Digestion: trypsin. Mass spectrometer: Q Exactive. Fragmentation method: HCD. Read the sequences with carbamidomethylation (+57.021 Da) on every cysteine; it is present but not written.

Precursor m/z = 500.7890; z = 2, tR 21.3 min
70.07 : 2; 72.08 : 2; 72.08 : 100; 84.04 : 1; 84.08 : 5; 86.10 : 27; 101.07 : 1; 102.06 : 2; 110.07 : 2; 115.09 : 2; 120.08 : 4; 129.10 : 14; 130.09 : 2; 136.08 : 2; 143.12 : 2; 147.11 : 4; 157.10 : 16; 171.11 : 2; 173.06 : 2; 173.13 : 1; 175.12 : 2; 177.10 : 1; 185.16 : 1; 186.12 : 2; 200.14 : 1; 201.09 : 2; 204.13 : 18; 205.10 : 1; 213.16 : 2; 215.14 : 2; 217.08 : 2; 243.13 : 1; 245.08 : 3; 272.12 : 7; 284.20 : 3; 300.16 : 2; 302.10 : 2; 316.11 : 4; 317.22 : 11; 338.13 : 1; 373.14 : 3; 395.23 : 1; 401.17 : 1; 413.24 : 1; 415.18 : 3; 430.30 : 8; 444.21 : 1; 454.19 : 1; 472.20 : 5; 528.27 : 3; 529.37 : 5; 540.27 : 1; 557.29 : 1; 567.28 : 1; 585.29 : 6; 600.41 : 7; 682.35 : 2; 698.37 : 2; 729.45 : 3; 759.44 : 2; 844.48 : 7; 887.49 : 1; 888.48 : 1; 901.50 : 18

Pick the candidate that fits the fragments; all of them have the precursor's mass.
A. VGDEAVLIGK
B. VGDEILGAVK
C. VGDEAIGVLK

Candidate A. b and y ions that find a matching peak: 13 for A, 9 for B and 11 for C.

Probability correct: 99%
Labelled peaks: 72.08 [imm V], 84.04 [imm E-H2O], 84.08 [imm K-NH3], 86.10 [imm L/I], 102.06 [imm E], 129.10 [a2], 130.09 [y1-NH3], 143.12 [int(AV-CO)], 147.11 [y1], 157.10 [b2], 171.11 [int(AV)], 173.06 [int(GD)], 185.16 [int(VL-CO)], 186.12 [y2-H2O], 201.09 [int(EA)], 204.13 [y2], 213.16 [int(VL)], 217.08 [int(DE-CO)], 245.08 [int(DE)], 272.12 [b3], 284.20 [int(AVL)], 300.16 [int(EAV)], 302.10 [int(GDE)], 316.11 [int(DEA)], 317.22 [y3], 373.14 [int(GDEA)], 401.17 [b4], 413.24 [int(EAVL)], 415.18 [int(DEAV)], 430.30 [y4], 444.21 [a5], 454.19 [b5-H2O], 472.20 [b5], 529.37 [y5], 600.41 [y6], 729.45 [y7], 844.48 [y8], 901.50 [y9]